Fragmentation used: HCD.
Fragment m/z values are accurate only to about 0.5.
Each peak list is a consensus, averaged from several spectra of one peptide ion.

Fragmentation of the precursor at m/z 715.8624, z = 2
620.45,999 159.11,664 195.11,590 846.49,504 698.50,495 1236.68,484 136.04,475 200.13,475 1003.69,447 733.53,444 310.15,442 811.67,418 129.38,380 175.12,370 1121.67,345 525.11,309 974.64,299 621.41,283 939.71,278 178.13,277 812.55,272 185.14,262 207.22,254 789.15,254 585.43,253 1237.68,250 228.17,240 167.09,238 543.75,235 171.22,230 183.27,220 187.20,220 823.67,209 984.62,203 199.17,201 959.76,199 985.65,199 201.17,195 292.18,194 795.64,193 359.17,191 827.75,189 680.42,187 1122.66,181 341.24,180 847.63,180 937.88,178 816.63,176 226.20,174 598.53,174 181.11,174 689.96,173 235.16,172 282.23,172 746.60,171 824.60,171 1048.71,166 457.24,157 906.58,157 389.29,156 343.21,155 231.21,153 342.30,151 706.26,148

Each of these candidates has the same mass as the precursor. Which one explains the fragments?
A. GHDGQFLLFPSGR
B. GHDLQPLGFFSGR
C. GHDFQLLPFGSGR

Candidate C. Matched fragment ions of the b and y series: 6 for A, 5 for B and 13 for C.

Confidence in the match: 99%
Peak labels: [(620.45, "y6"), (195.11, "b2"), (846.49, "y8"), (698.50, "b6"), (1236.68, "y11"), (733.53, "y7"), (310.15, "b3"), (811.67, "b7"), (175.12, "y1"), (1121.67, "y10"), (974.64, "y9"), (621.41, "y6 13C"), (812.55, "b7 13C"), (585.43, "b5"), (1237.68, "y11 13C"), (167.09, "a2"), (292.18, "b3-H2O"), (359.17, "y4-NH3"), (680.42, "b6-H2O"), (1122.66, "y10 13C"), (847.63, "y8 13C"), (282.23, "a3"), (457.24, "b4")]